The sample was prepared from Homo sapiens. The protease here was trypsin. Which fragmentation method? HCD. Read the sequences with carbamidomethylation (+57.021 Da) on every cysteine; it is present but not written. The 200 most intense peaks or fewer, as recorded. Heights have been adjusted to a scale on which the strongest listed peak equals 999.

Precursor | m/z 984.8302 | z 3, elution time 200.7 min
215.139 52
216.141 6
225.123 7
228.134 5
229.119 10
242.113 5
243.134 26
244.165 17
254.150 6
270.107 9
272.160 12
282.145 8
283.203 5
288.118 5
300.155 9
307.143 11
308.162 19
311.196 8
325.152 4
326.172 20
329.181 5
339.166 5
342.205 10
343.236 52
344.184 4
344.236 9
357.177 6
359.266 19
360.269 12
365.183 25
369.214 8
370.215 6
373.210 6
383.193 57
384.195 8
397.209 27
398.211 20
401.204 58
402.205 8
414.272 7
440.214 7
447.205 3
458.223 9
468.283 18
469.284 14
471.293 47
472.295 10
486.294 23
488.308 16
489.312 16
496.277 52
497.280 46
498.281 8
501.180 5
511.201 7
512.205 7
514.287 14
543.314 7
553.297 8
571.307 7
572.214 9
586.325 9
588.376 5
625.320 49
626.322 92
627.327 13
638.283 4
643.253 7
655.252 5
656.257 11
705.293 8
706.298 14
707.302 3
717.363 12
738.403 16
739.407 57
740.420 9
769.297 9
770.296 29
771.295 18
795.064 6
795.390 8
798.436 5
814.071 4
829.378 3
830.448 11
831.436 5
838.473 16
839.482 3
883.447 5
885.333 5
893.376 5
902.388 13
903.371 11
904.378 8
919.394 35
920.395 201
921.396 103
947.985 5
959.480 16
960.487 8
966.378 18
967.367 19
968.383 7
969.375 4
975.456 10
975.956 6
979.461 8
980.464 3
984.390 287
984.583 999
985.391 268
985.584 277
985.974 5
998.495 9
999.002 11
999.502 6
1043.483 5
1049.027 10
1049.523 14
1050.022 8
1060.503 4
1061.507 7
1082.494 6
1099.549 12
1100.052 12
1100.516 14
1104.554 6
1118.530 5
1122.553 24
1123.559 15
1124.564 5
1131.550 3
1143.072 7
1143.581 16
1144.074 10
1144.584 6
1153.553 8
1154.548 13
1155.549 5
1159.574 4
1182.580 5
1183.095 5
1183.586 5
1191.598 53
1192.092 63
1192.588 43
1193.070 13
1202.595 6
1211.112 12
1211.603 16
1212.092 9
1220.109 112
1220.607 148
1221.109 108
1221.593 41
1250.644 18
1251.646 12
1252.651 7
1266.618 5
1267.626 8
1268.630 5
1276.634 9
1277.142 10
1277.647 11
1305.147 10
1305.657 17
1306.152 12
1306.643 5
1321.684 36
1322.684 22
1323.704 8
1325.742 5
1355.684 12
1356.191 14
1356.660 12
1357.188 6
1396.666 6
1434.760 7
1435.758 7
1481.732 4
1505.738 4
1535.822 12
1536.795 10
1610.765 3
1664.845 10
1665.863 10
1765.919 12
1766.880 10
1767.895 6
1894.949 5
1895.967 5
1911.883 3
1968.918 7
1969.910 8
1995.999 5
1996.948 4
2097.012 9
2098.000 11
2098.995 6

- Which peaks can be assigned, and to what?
  215.139 (a2) | 216.141 (a2 13C) | 225.123 (b2-18) | 228.134 (internal GIG) | 242.113 (internal GPS) | 243.134 (b2) | 254.150 (internal ITG-18) | 272.160 (internal ITG) | 326.172 (b3-18) | 329.181 (internal TGIG) | 343.236 (y3) | 344.184 (b3) | 344.236 (y3 13C) | 373.210 (a4) | 383.193 (b4-18) | 384.195 (b4-18 13C) | 401.204 (b4) | 402.205 (b4 13C) | 414.272 (y4) | 471.293 (y5) | 472.295 (y5 13C) | 486.294 (a5) | 496.277 (b5-18) | 514.287 (b5) | 543.314 (a6) | 553.297 (b6-18) | 571.307 (b6) | 586.325 (y6) | 717.363 (y7) | 830.448 (y8) | 883.447 (y16(2+)) | 947.985 (y17(2+)) | 959.480 (y9) | 960.487 (y9 13C) | 998.495 (y18(2+)) | 999.002 (y18(2+) 13C) | 999.502 (y18(2+) 13C2) | 1049.027 (y19(2+)) | 1049.523 (y19(2+) 13C) | 1050.022 (y19(2+) 13C2) | 1099.549 (y20(2+)) | 1100.052 (y20(2+) 13C) | 1104.554 (y10-18) | 1122.553 (y10) | 1123.559 (y10 13C) | 1124.564 (y10 13C2) | 1143.072 (y21(2+)) | 1143.581 (y21(2+) 13C) | 1144.074 (y21(2+) 13C2) | 1144.584 (y21(2+) 13C3) | 1182.580 (y22-18(2+)) | 1191.598 (y22(2+)) | 1192.092 (y22(2+) 13C) | 1192.588 (y22(2+) 13C2) | 1211.112 (y23-18(2+)) | 1220.109 (y23(2+)) | 1220.607 (y23(2+) 13C) | 1221.109 (y23(2+) 13C2) | 1250.644 (y11) | 1251.646 (y11 13C) | 1252.651 (y11 13C2) | 1267.626 (y24-18(2+)) | 1276.634 (y24(2+)) | 1277.142 (y24(2+) 13C) | 1277.647 (y24(2+) 13C2) | 1305.147 (y25(2+)) | 1305.657 (y25(2+) 13C) | 1306.152 (y25(2+) 13C2) | 1306.643 (y25(2+) 13C3) | 1321.684 (y12) | 1322.684 (y12 13C) | 1355.684 (y26(2+)) | 1356.191 (y26(2+) 13C) | 1434.760 (y13) | 1435.758 (y13 13C) | 1535.822 (y14) | 1664.845 (y15) | 1765.919 (y16) | 1894.949 (y17) | 1895.967 (y17 13C) | 1995.999 (y18) | 2097.012 (y19) | 2098.000 (y19 13C) | 2098.995 (y19 13C2)

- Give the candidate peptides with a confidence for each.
  EITGIGPSTTTETETIAKYEIMDGAPVK
ID confidence: almost certain, 99%

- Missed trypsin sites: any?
  1 skipped, after K18.